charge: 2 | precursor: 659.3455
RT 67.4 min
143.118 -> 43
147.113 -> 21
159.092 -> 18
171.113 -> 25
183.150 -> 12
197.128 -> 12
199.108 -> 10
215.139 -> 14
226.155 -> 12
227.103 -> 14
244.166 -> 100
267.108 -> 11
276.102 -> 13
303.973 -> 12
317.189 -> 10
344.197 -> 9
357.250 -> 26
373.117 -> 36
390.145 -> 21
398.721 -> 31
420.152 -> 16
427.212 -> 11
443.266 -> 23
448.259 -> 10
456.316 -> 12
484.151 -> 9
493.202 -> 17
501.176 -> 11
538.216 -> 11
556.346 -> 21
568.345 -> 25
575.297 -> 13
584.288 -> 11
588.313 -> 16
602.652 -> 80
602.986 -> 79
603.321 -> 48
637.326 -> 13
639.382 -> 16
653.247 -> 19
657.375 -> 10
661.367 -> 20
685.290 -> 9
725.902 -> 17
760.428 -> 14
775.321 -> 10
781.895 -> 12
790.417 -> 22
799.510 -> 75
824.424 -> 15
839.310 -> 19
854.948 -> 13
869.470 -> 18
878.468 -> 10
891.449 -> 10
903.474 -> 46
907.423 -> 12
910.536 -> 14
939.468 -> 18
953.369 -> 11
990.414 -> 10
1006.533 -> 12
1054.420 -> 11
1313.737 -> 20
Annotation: 147.113 y1 | 244.166 y2 | 357.250 y3 | 456.316 y4 | 799.510 y7 | 226.155 y2-H2O | 910.536 y8-NH3 | 373.117 b3-H2O | 501.176 b4-H2O | 344.197 int(PFV) | 390.145 int(NM[Oxidation]Q) | 443.266 int(PFVV) | 556.346 int(PFVVL)
Candidate: ENM[Oxidation]QPFVVLPK
How sure: 99%
Elemental formula: C60H96N14O17S; Bond coverage: 5 of 10; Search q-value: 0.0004
Likely co-fragmented peptide: YPIEHGIITNWDDM[Oxidation]EK, charge 3, m/z 659.64; its peaks: 538.216 y4 | 653.247 y5 | 953.369 y7 | 1054.420 y8

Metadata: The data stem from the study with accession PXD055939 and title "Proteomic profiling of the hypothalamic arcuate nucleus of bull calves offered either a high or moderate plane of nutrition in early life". The analysed material came from Bos taurus. Sample conditions: material: hypothalamic arcuate nucleus. The protease here was trypsin. Acquisition: HCD on Q Exactive HF.